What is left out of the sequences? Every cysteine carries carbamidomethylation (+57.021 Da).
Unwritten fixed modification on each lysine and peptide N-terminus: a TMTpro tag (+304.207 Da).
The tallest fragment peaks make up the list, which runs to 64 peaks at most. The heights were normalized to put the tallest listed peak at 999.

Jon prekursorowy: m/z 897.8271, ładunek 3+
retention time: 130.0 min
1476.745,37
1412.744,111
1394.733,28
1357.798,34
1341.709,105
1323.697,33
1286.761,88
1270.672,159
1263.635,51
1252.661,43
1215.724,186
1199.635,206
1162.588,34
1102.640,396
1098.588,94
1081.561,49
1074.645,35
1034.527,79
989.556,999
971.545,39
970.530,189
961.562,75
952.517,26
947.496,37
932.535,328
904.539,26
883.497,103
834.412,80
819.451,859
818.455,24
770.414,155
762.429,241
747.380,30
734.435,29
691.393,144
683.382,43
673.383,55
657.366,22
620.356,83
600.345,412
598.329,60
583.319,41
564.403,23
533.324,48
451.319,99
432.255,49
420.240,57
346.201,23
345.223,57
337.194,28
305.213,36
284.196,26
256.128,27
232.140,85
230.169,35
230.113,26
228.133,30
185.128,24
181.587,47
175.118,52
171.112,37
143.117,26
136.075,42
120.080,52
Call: DLSAAGIGLLAAATQSLSM(+15.99)PASLGR - 0.99
PTMs: oxidation on M19
Calculated mass: 2690.4598 Da
Mass error: -0.1 ppm
Explained intensity: 91%
Neutral mass: 2690.459 Da
Peak assignments: 143.117 = int(GI-CO), 171.112 = int(GI), 175.118 = y1, 185.128 = int(LA), 228.133 = int(GIG), 230.113 = int(TQ), 232.140 = y2, 256.128 = int(PAS), 284.196 = int(IGL), 305.213 = cleaved tag, 345.223 = y3, 420.240 = b1, 432.255 = y4, 533.324 = b2, 583.319 = y6-NH3, 600.345 = y6, 620.356 = b3, 673.383 = b4-H2O, 683.382 = y7-CH4SO, 691.393 = b4, 734.435 = a5, 747.380 = y7, 762.429 = b5, 770.414 = y8-CH4SO, 819.451 = b6, 834.412 = y8, 883.497 = y9-CH4SO, 904.539 = a7, 932.535 = b7, 947.496 = y9, 961.562 = a8, 970.530 = y10-CH4SO, 971.545 = b8-H2O, 989.556 = b8, 1034.527 = y10, 1074.645 = a9, 1098.588 = y11-CH4SO, 1102.640 = b9, 1162.588 = y11, 1199.635 = y12-CH4SO, 1215.724 = b10, 1263.635 = y12, 1270.672 = y13-CH4SO, 1286.761 = b11, 1341.709 = y14-CH4SO, 1357.798 = b12, 1412.744 = y15-CH4SO, 1476.745 = y15

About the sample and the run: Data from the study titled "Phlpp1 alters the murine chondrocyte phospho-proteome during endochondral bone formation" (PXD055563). Source species: Mus musculus. The peptides come from proteins digested with trypsin. Acquisition was done on Orbitrap Fusion Lumos.